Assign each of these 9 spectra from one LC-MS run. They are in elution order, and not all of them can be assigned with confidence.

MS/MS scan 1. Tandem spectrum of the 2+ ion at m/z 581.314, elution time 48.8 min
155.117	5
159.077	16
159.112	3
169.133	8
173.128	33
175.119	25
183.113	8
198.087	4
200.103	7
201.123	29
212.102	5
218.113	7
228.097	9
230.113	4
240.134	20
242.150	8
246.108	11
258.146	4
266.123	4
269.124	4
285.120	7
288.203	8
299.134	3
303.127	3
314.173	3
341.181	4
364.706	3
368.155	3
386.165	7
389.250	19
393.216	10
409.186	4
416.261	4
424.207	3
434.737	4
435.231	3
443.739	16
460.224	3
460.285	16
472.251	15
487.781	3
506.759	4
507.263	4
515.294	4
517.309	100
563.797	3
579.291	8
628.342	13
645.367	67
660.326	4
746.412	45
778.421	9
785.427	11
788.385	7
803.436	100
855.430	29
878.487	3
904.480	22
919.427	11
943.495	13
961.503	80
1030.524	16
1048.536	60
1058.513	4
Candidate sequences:
  LSGTGTQGATLR, 0.99
Bonds covered: 11 of 11; Observed mass: 1160.613 Da
Fragment ions:
803.436 y8
517.309 y5
961.503 y10
645.367 y6
1048.536 y11
746.412 y7
173.128 a2
201.123 b2
175.119 y1
904.480 y9
240.134 b3-H2O
389.250 y3
443.739 y9-H2O^2
1030.524 y11-H2O
460.285 y4
159.077 int GT
472.251 y10-H2O^2
628.342 y6-NH3
943.495 y10-H2O
785.427 y8-H2O
246.108 int SGT
393.216 y8-H2O^2
228.097 int SGT-H2O
288.203 y2
183.113 b2-H2O
212.102 int TQ-H2O
258.146 b3
230.113 int TQ
341.181 b4-H2O
364.706 y7-H2O^2
303.127 int SGTG

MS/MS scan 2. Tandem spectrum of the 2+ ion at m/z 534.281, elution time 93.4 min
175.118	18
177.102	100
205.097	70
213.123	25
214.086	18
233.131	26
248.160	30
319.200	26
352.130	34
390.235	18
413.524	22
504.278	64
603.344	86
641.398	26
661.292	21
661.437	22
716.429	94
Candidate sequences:
  GFM[+15.9949]IVNAATK, 0.99
Bonds covered: 7 of 9; Observed mass: 1066.547 Da
Fragment ions:
177.102 a2
716.429 y7
603.344 y6
205.097 b2
504.278 y5
352.130 b3
248.160 y2
319.200 y3
390.235 y4

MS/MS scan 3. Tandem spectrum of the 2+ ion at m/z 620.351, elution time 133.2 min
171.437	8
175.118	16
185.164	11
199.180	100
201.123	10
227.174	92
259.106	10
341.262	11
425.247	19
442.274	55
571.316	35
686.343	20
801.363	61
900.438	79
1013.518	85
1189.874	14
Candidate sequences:
  ILLVDDEPGLR, 0.35
  LLLVDDEPGIR, 0.30
  LLLVDDEPGLR, 0.30
Observed mass: 1238.687 Da
Fragment ions (top candidate):
199.180 a2
227.174 b2
1013.518 y9
900.438 y8
801.363 y7
442.274 y4
571.316 y5
686.343 y6
425.247 y4-NH3
175.118 y1

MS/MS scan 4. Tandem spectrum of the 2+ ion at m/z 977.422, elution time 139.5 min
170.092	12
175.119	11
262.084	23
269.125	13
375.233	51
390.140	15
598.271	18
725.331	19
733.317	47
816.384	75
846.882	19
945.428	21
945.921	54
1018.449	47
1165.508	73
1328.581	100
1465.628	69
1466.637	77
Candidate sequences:
  NM[+15.9949]AGVHYFTDYYDSVR, 0.90
Bonds covered: 7 of 15; Observed mass: 1952.829 Da
Fragment ions:
1328.581 y10
1466.637 y11+i
1165.508 y9
1465.628 y11
733.317 y11^2
1018.449 y8
262.084 b2
725.331 b7-CH4SO
846.882 y14^2
390.140 b4
269.125 b3-CH4SO
175.119 y1

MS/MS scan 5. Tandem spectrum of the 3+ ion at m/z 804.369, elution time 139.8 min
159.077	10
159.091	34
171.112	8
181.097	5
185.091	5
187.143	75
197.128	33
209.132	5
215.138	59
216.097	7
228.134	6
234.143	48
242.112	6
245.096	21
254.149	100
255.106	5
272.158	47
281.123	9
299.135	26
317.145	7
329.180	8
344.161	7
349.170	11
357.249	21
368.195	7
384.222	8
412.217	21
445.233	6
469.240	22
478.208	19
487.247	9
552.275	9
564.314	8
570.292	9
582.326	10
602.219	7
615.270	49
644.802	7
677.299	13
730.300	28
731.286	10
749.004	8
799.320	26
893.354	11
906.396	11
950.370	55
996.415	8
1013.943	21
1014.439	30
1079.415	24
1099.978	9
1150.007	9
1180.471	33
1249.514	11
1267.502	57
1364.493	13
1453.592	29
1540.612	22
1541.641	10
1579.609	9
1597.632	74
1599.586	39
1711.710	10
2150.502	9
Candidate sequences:
  ITGLGGTTIGSWSTEGYDHEDSK, 0.99
Bonds covered: 17 of 22; Observed mass: 2410.085 Da
Fragment ions:
254.149 b3-H2O
187.143 a2
1597.632 y14
215.138 b2
1267.502 y11
950.370 y8
615.270 y5
234.143 y2
272.158 b3
159.091 Imm-W
197.128 b2-H2O
1180.471 y10
1014.439 y19^2+i
1453.592 y12
730.300 y6
299.135 y5-H2O^2
799.320 y14^2
1079.415 y9
1540.612 y13
1013.943 y19^2
478.208 y4
893.354 y7
349.170 y3
906.396 y16^2
159.077 int TG
582.326 b7-H2O
1579.609 y14-H2O
329.180 int TGLG
171.112 int GL
317.145 int GGTT
216.097 int GGT
228.134 int GLG

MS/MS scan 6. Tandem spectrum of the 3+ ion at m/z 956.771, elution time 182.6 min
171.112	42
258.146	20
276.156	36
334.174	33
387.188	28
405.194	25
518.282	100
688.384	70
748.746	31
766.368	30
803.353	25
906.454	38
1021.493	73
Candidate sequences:
  VAYFGTGDQIGYADNFQDAM[+15.9949]GILEEK, 0.90
Bonds covered: 8 of 25; Observed mass: 2867.291 Da
Fragment ions:
518.282 y4
1021.493 y9
688.384 y6
171.112 b2
906.454 y8
276.156 y2
334.174 b3
387.188 y3-H2O
405.194 y3
258.146 y2-H2O

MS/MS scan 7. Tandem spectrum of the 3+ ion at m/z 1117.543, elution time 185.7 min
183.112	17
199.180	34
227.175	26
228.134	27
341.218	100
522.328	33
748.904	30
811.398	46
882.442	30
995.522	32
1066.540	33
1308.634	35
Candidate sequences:
  LINLAAAEGHPSAVM[+15.9949]DMSFANQALAC[+57.0215]EYLVK, 0.35
  LINLAAAEGHPSAVMDM[+15.9949]SFANQALAC[+57.0215]EYLVK, 0.25
Observed mass: 3349.607 Da
Fragment ions (top candidate):
341.218 b3
811.398 y6
199.180 a2
522.328 y4
995.522 y8
882.442 y7
228.134 int IN
227.175 b2

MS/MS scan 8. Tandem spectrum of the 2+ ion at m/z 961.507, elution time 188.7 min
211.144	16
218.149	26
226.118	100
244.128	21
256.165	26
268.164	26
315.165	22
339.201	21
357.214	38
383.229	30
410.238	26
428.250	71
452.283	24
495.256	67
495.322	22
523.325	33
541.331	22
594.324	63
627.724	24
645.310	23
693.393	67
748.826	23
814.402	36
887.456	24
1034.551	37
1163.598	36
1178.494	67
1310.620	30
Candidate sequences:
  ATALALAM[+15.9949]EGANVVVNYAK, 0.99
Bonds covered: 11 of 18; Observed mass: 1920.999 Da
Fragment ions:
226.118 b3-H2O
428.250 b5
495.256 y4
693.393 y6
594.324 y5
357.214 b4
1034.551 y10
1163.598 y11
523.325 b6-H2O
1310.620 y12
410.238 b5-H2O
256.165 int ALA
218.149 y2
541.331 b6
244.128 b3
339.201 b4-H2O

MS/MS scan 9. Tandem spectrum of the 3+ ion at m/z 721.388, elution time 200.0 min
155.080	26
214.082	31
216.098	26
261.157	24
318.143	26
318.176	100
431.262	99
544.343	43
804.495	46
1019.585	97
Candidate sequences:
  GSSPGVEVGPYLSQFLLIGNK, 0.90
Bonds covered: 6 of 20; Observed mass: 2161.142 Da
Fragment ions:
318.176 y3
431.262 y4
1019.585 y9
804.495 y7
544.343 y5
214.082 b3-H2O
318.143 int GPY
155.080 int PG
216.098 int SQ
261.157 y2

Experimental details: Sample conditions: organism: Trichodesmium; material: colonies of mixed morphology; setting: open ocean surface, subtropical Atlantic; extract: SDS protein extract, tryptic digest. Proteins were subjected to digestion with trypsin. The instrument was Q Exactive HF.